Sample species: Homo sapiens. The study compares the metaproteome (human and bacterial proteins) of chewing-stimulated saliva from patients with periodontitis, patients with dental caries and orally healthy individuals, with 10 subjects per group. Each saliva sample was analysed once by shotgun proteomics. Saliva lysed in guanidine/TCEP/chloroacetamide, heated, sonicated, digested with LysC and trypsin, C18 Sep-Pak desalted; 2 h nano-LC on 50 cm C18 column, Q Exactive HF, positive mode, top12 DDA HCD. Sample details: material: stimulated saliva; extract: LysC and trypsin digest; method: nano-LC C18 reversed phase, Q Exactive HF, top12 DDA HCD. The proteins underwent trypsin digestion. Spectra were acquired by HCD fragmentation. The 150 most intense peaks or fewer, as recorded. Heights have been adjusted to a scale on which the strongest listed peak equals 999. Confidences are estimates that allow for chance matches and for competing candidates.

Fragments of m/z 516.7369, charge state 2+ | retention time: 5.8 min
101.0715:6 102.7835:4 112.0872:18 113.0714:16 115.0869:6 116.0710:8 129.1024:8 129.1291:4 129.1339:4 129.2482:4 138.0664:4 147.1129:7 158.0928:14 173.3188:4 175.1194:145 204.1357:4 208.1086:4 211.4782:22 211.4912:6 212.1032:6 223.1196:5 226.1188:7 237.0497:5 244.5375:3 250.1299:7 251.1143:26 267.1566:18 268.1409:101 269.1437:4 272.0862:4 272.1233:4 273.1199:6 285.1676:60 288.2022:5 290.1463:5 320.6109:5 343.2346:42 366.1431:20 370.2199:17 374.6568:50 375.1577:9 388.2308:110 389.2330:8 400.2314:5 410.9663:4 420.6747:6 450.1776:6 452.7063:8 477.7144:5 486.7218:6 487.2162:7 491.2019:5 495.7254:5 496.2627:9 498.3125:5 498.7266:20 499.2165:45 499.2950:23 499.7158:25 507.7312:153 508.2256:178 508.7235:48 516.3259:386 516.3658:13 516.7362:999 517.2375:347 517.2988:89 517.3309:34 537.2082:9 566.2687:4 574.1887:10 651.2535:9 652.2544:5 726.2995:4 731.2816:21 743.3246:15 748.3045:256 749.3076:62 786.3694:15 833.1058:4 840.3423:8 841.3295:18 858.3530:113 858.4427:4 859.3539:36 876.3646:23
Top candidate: QRPNSC[+57.0215]DR (99%)
Formula: C38H65N17O15S; Calculated monoisotopic mass: 1031.4567 Da; Precursor error: +2.5 ppm; Share of listed intensity explained: 72%; Protein match: Late cornified envelope protein 3D (LCE3D, Q9BYE3); Location: 66-73; Neutral mass: 1031.459 Da
Fragment ions:
101.0715: a1
112.0872: R-NH3 immonium
158.0928: y1-NH3
175.1194: y1
212.1032: int(PN)
267.1566: b2-H2O
268.1409: b2-NH3
269.1437: b2-NH3 iso1
273.1199: y2-NH3
285.1676: b2
290.1463: y2
366.1431: y6-NH3 2+
374.6568: y6 2+
375.1577: y6 2+ iso1
420.6747: b7-H2O 2+
450.1776: y3
452.7063: y7 2+
496.2627: b4
507.7312: p-H2O 2+
508.2256: p-NH3 2+
508.7235: p-NH3 2+ iso1
516.7362: p 2+
517.2375: p 2+ iso1
537.2082: y4
566.2687: b5-NH3
651.2535: y5
652.2544: y5 iso1
726.2995: b6-NH3
731.2816: y6-NH3
743.3246: b6
748.3045: y6
749.3076: y6 iso1
840.3423: b7-H2O
841.3295: b7-NH3
858.3530: b7
859.3539: b7 iso1